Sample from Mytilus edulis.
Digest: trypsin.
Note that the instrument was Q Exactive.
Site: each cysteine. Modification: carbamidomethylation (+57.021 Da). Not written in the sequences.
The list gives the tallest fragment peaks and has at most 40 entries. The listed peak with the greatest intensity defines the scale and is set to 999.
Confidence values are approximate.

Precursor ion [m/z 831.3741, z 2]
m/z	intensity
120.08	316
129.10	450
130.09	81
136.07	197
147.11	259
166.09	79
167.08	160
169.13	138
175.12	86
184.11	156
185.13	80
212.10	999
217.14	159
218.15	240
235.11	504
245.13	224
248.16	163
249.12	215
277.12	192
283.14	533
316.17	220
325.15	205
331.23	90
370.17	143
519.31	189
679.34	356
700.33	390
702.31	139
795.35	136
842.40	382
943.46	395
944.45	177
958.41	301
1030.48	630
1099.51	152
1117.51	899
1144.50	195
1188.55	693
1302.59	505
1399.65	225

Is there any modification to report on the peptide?
The answer is no.

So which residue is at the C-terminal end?
Lysine (K).

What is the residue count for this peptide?
Peptide length = 15 residues.

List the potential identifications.
DFPNASSTYCSTLAK, 0.99

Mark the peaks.
- 120.08: immonium F
- 129.10: y1-H2O
- 130.09: y1-NH3
- 136.07: immonium Y
- 147.11: y1
- 184.11: int. PN-CO
- 185.13: int. LA
- 212.10: int. PN
- 218.15: y2
- 235.11: a2
- 245.13: int. FP
- 283.14: int. PNA
- 331.23: y3
- 370.17: int. PNAS
- 519.31: y5
- 679.34: y6
- 700.33: y13^2+
- 842.40: y7
- 943.46: y8
- 1030.48: y9
- 1099.51: y10-H2O
- 1117.51: y10
- 1188.55: y11
- 1302.59: y12
- 1399.65: y13

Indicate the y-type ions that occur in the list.
y1, y2, y3, y5, y6, y7, y8, y9, y10, y11, y12 and y13.

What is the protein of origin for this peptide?
NFU1 iron-sulfur cluster scaffold homolog, mitochondrial (MEDL_25145, A0A8S3RXF6), residues 91 to 105.

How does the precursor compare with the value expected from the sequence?
The error is -4.0 ppm relative to the theoretical m/z of 831.3774.